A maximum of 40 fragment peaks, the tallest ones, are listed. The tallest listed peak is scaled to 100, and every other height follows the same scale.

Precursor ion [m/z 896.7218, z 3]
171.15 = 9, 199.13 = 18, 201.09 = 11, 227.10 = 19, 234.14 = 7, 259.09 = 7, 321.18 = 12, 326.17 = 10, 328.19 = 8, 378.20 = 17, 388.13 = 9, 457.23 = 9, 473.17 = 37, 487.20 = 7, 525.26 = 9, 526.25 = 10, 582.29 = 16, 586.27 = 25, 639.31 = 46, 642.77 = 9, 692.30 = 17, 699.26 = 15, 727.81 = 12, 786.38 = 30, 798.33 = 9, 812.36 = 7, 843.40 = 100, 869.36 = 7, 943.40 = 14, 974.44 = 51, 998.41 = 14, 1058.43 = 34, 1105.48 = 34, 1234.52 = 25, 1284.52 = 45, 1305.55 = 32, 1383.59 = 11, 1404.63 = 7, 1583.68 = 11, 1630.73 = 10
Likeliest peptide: VVEEEPEMDPEVAEMMGFGGFGSSK 99%
Monoisotopic mass: 2687.1441 Da
Bonds covered: 19 of 24
Stretches of unproven order: V1-E3, P6-E7, P10-E11, S24-K25
Identified fragments: y2+ at 234.14 | y3+ at 321.18 | y4+ at 378.20 | y5+ at 525.26 | y6+ at 582.29 | y7+ at 639.31 | y8+ at 786.38 | y9+ at 843.40 | y10+ at 974.44 | y11+ at 1105.48 | y12+ at 1234.52 | y13+ at 1305.55 | y14+ at 1404.63 | y16+ at 1630.73 | b3+ at 328.19 | b4+ at 457.23 | b5+ at 586.27 | b7+ at 812.36 | b8+ at 943.40 | b9+ at 1058.43 | b11+ at 1284.52 | b12+ at 1383.59 | b14+ at 1583.68 | a2+ at 171.15 | int. AE at 201.09 | int. EP at 227.10 | int. EE at 259.09 | int. PEV at 326.17 | int. EEE at 388.13 | int. PEMD at 473.17 | int. VEEE at 487.20 | int. PEVAE at 526.25 | int. PEMDPE at 699.26

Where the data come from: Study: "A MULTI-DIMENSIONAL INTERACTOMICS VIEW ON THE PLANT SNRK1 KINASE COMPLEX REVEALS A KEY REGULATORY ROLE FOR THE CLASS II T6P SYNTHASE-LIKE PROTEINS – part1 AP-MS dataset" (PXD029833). The sample was obtained from Arabidopsis thaliana. Protein cleavage by trypsin.